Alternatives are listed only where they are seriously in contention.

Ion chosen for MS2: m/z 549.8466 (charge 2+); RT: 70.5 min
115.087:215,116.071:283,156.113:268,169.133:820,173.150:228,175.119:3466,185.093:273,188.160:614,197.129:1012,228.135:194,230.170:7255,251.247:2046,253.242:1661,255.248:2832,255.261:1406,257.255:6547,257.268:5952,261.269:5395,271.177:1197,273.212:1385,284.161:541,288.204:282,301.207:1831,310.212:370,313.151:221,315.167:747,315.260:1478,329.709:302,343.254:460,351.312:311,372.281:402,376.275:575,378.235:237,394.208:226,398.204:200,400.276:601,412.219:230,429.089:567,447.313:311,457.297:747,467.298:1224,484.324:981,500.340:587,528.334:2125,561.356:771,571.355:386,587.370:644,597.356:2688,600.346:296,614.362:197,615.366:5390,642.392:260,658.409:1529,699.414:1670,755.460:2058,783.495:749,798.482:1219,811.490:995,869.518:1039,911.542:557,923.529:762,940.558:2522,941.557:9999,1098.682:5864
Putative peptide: (tmt)-AVGASPVIR, probability 0.99
Formula: C46[13C]4H88N13[15N]O13; Monoisotopic mass: 1097.6760 Da; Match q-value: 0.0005; Precursor neutral mass: 1097.679 Da; Order taken from the database: P6-V7
Matched peaks:
175.119 y1
228.135 int VGA
230.170 whole tag
271.177 y2-NH3
273.212 a1
284.161 int SPV
288.204 y2
301.207 b1
310.212 int PVI
313.151 int GASP
315.167 int VGAS
372.281 a2
400.276 b2
457.297 b3
467.298 y4-NH3
484.324 y4
500.340 a4
528.334 b4
571.355 y5
587.370 a5
597.356 b5-H2O
615.366 b5
642.392 y6
699.414 y7
783.495 a7
798.482 y8
811.490 b7
1098.682 precursor

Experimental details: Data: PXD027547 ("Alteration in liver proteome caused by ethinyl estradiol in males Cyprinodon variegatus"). This sample is of Cyprinodon variegatus origin. Conditions of this sample: run type: fraction series; material: liver; sex: male; TMT mix: 5 ethinyl estradiol 100 ng/L pools and 5 solvent control (DMSO) pools; time: 7 days exposure. The proteins were cleaved with trypsin. Acquired on LTQ Orbitrap Elite.